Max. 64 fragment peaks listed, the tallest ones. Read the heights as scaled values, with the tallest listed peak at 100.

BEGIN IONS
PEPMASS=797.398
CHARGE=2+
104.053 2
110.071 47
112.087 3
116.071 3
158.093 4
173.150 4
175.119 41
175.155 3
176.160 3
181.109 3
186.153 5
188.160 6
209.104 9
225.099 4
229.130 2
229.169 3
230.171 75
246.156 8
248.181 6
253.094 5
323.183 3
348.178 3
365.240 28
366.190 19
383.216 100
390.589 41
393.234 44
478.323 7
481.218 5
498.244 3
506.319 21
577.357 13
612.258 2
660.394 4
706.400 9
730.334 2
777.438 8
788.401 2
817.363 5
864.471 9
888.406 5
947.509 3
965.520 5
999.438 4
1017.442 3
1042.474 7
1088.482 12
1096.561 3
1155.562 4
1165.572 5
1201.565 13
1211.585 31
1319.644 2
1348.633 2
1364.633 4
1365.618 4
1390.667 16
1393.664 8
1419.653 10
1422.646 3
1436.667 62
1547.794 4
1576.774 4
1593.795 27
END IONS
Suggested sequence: (+229.16)-YLAT(+27.99)ASTMDHAR
Probability correct: 0.90
Theoretical neutral mass: 1592.7820 Da | Bond coverage: 11 of 11 | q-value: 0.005 | From protein: Myelin basic protein (Mbp, P04370) | Protein's organism: Mus musculus
Fragment ions:
y1: 175.119
y2: 246.156
y3: 383.216
y4: 498.244
y6: 730.334
y7: 817.363
y8: 888.406
y9: 1017.442
y10: 1088.482
y11: 1201.565
b1: 393.234
b2: 506.319
b3: 577.357
b4: 706.400
b5: 777.438
b6: 864.471
b7: 965.520
b8: 1096.561
b9: 1211.585
b10: 1348.633
y1-NH3: 158.093
y2-NH3: 229.130
y3-NH3: 366.190
y4-NH3: 481.218
y5-NH3: 612.258
y9-H2O: 999.438
b7-H2O: 947.509
a1: 365.240
a2: 478.323
prec-H2O 2+: 788.401
prec: 1593.795
int(HA-CO): 181.109
int(HA): 209.104
int(DH-CO): 225.099
int(DH): 253.094
imm. M: 104.053
imm. H: 110.071
imm. R-NH3: 112.087
cleaved tag: 230.171

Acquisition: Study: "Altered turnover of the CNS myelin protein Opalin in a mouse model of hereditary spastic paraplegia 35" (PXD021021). Sample origin: Mus musculus. Sample conditions: material: brain myelin; mixed conditions: wild type and FA2H knockout at 6, 13 and 17 months. The proteins underwent trypsin digestion. Tandem mass spectra were obtained on LTQ Orbitrap Velos. Fragments with a clear isotope pattern were recalculated as singly charged ions.